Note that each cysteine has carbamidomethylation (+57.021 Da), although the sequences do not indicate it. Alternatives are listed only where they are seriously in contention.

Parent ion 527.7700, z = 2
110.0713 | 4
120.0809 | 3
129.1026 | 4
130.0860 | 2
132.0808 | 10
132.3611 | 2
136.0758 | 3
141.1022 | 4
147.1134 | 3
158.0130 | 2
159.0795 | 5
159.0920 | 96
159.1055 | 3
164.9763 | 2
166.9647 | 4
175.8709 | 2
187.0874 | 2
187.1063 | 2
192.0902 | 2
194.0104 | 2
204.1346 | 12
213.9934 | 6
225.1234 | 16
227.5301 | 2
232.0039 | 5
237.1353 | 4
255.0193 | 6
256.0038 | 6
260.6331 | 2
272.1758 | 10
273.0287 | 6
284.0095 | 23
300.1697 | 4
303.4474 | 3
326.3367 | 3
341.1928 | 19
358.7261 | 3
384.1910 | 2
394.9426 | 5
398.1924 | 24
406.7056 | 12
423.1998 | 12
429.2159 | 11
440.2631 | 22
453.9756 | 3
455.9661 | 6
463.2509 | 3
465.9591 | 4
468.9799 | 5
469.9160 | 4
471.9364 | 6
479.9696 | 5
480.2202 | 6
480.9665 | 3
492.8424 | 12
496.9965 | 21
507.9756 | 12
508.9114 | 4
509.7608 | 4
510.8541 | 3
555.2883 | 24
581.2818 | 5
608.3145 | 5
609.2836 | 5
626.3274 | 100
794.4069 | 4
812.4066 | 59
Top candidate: [+42.0106]-SLWADVHGK (confident, 99%)
Modifications: acetylation on the N-terminus
Explained intensity: 67%
Neutral mass: 1053.525 Da
Residues the ladder does not order: none
Peak assignments: 110.07 is Imm-H, 129.10 is y1-18, 130.09 is y1-17, 147.11 is y1, 159.09 is Imm-W, 187.11 is y2-17, 204.13 is y2, 225.12 is b2-18, 237.14 is internal VH, 272.18 is internal LW-28, 300.17 is internal LW, 341.19 is y3, 398.19 is y7-17^2, 406.71 is y7^2, 423.20 is internal ADVH, 429.22 is b3, 440.26 is y4, 463.25 is y8^2, 555.29 is y5, 608.31 is y6-18, 626.33 is y6, 794.41 is y7-18, 812.41 is y7

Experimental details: The sample was prepared from Homo sapiens. The proteins underwent trypsin digestion. How were the ions fragmented? By HCD.